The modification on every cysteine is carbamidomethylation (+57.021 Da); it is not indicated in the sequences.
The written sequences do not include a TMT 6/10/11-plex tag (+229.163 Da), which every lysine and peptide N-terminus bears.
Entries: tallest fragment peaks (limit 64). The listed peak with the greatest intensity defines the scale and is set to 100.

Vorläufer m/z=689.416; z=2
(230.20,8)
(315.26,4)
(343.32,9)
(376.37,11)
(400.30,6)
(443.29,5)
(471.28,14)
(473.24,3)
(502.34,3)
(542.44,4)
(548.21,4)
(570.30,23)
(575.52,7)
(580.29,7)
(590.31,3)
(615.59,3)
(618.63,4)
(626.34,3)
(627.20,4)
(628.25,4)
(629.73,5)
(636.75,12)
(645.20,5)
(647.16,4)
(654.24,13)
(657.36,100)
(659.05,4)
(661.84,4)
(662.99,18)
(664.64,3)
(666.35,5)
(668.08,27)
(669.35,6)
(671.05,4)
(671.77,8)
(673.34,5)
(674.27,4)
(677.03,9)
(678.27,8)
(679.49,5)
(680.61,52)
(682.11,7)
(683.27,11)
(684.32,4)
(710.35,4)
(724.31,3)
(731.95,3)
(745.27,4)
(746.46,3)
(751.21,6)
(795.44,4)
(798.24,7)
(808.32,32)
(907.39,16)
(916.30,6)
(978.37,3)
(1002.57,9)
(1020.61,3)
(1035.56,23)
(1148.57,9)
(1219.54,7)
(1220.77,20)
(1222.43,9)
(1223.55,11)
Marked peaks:
580.29 → y3
808.32 → y6
907.39 → y7
1035.56 → y9
343.32 → b1
400.30 → b2
471.28 → b3
570.30 → b4
627.20 → b5
798.24 → b7
1002.57 → b9
666.35 → b6-H2O
315.26 → a1
443.29 → a3
542.44 → a4
376.37 → y1 or y5^2
680.61 → precursor-H2O^2
Peptide call: LGAVGGNGFK (0.99)
Elemental formula: C57[13C]8H106N14[15N]2O16 | Share of listed intensity explained: 36% | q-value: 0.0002 | Protein match: Elongator complex protein 1 (Elp1, Q7TT37) | Observed mass: 1376.817 Da | Residues the ladder does not order: G6-N7, G8-F9

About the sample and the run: The sample comes from Mus musculus. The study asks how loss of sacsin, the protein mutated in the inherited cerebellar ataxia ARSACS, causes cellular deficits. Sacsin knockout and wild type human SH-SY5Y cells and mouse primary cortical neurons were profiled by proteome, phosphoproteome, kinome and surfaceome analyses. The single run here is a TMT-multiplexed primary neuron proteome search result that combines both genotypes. Proteins were digested with trypsin. These are CID spectra. Fragment tolerance: 0.5 m/z.